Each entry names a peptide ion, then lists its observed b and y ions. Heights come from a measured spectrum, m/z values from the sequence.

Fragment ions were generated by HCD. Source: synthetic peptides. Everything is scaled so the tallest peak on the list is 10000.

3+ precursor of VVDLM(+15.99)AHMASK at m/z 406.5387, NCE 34
147.113, 10000 = y1
199.144, 1641 = b2
234.145, 3169 = y2
305.182, 3093 = y3
396.181, 2064 = y7++
436.222, 3015 = y4
573.281, 2935 = y5
644.318, 4260 = y6
791.354, 2223 = y7

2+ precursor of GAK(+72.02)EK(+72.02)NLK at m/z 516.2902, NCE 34
129.066, 1910 = b2
147.113, 2446 = y1
260.197, 1226 = y2
329.182, 3696 = b3
374.240, 2253 = y3
452.261, 4524 = y6++
458.225, 682 = b4
487.779, 715 = y7++
574.356, 5049 = y4
658.341, 159 = b5
703.398, 10000 = y5
772.384, 84 = b6
903.515, 5610 = y6

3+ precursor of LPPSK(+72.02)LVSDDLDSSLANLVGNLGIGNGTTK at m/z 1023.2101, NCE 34
147.113, 3472 = y1
211.144, 2859 = b2
298.176, 1849 = b5++
308.197, 1718 = b3
395.229, 2048 = b4
406.230, 1561 = y4
562.795, 1862 = b10++
577.294, 7363 = y6
595.345, 4360 = b5
690.378, 2644 = y7
708.429, 2479 = b6
747.400, 7598 = y8
807.497, 10000 = b7
860.484, 1669 = y9
974.527, 3083 = y10
1031.548, 9829 = y11
1124.583, 6372 = b10
1130.616, 5913 = y12
1352.694, 2563 = b12
1357.743, 2351 = y14

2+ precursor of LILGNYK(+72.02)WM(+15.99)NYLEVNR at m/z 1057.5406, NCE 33
175.119, 10000 = y1
227.175, 4753 = b2
289.162, 2737 = y2
388.230, 4551 = y3
907.463, 2878 = y7
1054.499, 4128 = y8
1240.578, 7271 = y9
1440.694, 4106 = y10